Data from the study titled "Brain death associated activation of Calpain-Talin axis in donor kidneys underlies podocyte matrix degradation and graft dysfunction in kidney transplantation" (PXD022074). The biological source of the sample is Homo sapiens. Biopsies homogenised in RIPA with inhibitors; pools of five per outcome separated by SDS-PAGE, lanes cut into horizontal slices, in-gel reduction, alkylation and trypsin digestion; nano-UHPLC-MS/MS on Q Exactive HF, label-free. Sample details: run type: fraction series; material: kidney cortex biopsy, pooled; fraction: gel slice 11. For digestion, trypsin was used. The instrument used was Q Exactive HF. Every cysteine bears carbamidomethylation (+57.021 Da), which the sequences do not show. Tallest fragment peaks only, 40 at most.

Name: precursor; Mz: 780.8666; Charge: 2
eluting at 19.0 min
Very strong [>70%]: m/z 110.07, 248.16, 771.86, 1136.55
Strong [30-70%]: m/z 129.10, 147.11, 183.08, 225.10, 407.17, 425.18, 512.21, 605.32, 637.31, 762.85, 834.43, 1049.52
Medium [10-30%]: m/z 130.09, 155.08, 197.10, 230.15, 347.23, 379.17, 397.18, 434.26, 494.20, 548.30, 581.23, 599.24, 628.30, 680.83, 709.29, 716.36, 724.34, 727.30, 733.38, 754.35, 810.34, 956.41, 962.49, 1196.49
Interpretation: (ac)-ASSHSSQTQGGGSVTK - fairly high
Modifications: acetylation on the N-terminus
Molecular formula: C61H101N21O27
Theoretical neutral mass: 1559.7176 Da
Matched intensity: 93%
Bond coverage: 14 of 15
Protein: Prelamin-A/C (LMNA, P02545)
Organism: Homo sapiens
Measured neutral mass: 1559.719 Da
Order not fixed by the main ion series: none
Labelled peaks: {"110.07": "imm. H", "129.10": "y1-H2O", "130.09": "y1-NH3", "147.11": "y1", "183.08": "b2-H2O", "197.10": "internal SH-CO", "225.10": "internal SH", "230.15": "y2-H2O", "248.16": "y2", "347.23": "y3", "397.18": "a4", "407.17": "b4-H2O", "425.18": "b4", "434.26": "y4", "494.20": "b5-H2O", "512.21": "b5", "548.30": "y6", "581.23": "b6-H2O", "599.24": "b6", "605.32": "y7", "628.30": "y13-H2O^2+", "637.31": "y13^2+", "680.83": "y14^2+", "709.29": "b7-H2O", "716.36": "y8-NH3", "724.34": "y15^2+", "727.30": "b7", "733.38": "y8", "771.86": "parent-H2O^2+", "810.34": "b8-H2O", "834.43": "y9", "956.41": "b9", "962.49": "y10", "1049.52": "y11", "1136.55": "y12", "1196.49": "b13-H2O"}